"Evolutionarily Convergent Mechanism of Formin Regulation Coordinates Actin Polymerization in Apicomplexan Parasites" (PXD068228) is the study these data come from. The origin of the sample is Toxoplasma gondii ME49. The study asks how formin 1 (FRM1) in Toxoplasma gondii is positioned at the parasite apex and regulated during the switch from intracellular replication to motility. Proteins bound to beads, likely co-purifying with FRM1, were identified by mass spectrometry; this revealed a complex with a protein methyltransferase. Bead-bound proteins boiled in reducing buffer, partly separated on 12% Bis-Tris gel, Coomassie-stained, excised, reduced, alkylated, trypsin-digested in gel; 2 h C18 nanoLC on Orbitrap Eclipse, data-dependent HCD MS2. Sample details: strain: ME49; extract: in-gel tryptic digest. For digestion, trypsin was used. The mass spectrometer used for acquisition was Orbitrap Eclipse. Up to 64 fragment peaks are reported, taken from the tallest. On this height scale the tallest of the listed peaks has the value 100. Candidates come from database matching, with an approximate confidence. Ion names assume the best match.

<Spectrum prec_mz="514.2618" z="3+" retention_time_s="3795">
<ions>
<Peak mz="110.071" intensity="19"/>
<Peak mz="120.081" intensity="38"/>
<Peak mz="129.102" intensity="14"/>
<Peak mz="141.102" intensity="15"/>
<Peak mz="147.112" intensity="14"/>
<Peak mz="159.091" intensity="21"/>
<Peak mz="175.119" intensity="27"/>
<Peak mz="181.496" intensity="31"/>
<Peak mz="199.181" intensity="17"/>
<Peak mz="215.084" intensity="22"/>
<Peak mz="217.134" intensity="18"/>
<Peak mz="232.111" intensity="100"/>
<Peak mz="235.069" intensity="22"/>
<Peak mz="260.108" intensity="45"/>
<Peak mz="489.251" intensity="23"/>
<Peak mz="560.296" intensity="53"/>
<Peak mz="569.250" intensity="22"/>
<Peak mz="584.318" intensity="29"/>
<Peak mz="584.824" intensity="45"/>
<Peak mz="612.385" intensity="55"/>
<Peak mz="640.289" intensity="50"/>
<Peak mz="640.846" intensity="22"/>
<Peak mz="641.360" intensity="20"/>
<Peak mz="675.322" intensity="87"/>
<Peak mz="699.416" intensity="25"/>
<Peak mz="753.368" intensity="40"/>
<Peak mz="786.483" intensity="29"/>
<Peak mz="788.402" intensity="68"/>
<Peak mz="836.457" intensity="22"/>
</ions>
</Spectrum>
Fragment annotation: y1 +R at 175.119, y3 +WQ at 489.251, y4 +A at 560.296, y5 +D at 675.322, y6 +I at 788.402, b5 at 569.250, b6 +A at 640.289, b7 +I at 753.368, immonium H at 110.071, immonium W at 159.091
Suggested sequence: THVAC[Carbamidomethyl]AIIDAWQR (prob. 99%)
PTMs: carbamidomethylation on C5
Chemical formula: C67H105N21O19S
Calculated mass: 1539.7616 Da
Error: +1.3 ppm
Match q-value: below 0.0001
From protein: AAA family protein (TGME49_211690, S8GHS9)
Organism: Toxoplasma gondii
Observed mass: 1539.764 Da